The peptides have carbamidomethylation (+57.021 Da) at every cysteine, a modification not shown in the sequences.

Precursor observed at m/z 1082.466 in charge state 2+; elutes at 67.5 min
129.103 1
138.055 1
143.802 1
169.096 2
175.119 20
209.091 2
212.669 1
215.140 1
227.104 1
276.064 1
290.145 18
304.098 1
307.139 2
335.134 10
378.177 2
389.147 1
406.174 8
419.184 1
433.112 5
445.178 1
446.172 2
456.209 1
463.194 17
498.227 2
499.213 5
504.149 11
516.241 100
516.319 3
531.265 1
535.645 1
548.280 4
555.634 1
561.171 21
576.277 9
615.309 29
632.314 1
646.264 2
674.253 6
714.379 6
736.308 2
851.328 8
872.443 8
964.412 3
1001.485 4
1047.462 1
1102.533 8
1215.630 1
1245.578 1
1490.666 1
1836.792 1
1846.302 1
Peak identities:
* 175.119 = y1 +R
* 290.145 = y2 +D
* 419.184 = y3 +E
* 516.241 = y4 +P
* 615.309 = y5 +V
* 714.379 = y6 +V
* 872.443 = y8 +GT
* 1001.485 = y9 +E
* 1102.533 = y10 +T
* 1215.630 = y11 +I
* 1490.666 = y13 +CD
* 209.091 = b2 +(-17.03)-QP
* 433.112 = b4 +S(+79.97)G
* 504.149 = b5 +A
* 561.171 = b6 +G
* 674.253 = b7 +L
* 498.227 = y4-H2O
* 499.213 = y4-NH3
* 335.134 = b4-H3PO4
* 406.174 = b5-H3PO4
* 463.194 = b6-H3PO4
* 576.277 = b7-H3PO4
* 736.308 = b8-H3PO4
* 851.328 = b9-H3PO4
* 964.412 = b10-H3PO4
* 215.140 = int IT
* 227.104 = int PE
* 276.064 = int CD
* 389.147 = int LCD
* 446.172 = int GLCD
Candidate: (-17.03)-QPS(+79.97)GAGLCDITEGTVVPEDR 99%
Chemical formula: C86H139N24O37PS
Explained intensity: 91%
Backbone bonds with an ion: 15 of 19
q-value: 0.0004
Species: Mus musculus

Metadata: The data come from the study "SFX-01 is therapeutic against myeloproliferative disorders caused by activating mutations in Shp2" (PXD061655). Species of origin: Mus musculus. Sample conditions: material: CD11b+ myeloid bone marrow cells; genotype: Ptpn11 D61G heterozygous; time: 2 h; medium: serum-free medium; extract: TiO2-enriched phosphopeptides. Enzyme used for proteolysis: trypsin. Instrument of acquisition: Q Exactive.